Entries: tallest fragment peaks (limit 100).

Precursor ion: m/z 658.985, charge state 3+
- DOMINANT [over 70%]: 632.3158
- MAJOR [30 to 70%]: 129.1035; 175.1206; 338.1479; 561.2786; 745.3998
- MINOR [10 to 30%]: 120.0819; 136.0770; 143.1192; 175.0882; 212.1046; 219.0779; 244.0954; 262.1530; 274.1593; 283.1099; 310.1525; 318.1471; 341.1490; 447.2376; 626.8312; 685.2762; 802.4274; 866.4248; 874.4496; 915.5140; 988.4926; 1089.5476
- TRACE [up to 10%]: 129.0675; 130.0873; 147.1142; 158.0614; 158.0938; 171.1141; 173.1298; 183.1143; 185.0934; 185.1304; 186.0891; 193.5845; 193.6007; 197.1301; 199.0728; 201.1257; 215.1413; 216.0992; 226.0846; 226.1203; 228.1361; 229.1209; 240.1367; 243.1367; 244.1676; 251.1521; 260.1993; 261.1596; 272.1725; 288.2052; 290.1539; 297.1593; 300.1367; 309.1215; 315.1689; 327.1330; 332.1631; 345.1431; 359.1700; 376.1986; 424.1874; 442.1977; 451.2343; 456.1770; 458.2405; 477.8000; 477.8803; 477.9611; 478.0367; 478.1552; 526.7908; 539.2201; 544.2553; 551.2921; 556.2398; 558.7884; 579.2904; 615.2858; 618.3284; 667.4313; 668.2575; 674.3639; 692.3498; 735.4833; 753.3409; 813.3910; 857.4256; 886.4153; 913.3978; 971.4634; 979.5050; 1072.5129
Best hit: VW[+31.9898]LDPNETNEIANANSR - fairly confident
PTMs: dioxidation on W2
Formula: C82H127N25O32
Observed mass: 1973.933 Da
Order not fixed by the main ion series: V1-W2, L3-E7
Fragment matches: 158.0938 is y1-NH3; 175.1206 is y1; 262.1530 is y2; 290.1539 is a2; 300.1367 is b2-H2O; 318.1471 is b2; 327.1330 is int. DPN; 341.1490 is int. PNE; 345.1431 is int. NET; 359.1700 is y3-NH3; 376.1986 is y3; 442.1977 is int. PNET; 447.2376 is y4; 456.1770 is int. DPNE; 544.2553 is y5-NH3; 556.2398 is int. PNETN; 561.2786 is y5; 615.2858 is y6-NH3; 632.3158 is y6; 745.3998 is y7; 857.4256 is y8-NH3; 874.4496 is y8; 886.4153 is b7; 971.4634 is y9-NH3; 988.4926 is y9; 1072.5129 is y10-NH3; 1089.5476 is y10

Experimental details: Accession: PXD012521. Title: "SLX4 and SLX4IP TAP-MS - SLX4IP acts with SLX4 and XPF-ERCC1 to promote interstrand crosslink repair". The sample under study is from Homo sapiens. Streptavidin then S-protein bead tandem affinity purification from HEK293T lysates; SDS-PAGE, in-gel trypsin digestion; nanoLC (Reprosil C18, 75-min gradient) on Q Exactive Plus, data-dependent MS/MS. Digestion enzyme: trypsin. The technique used to fragment the peptides was HCD.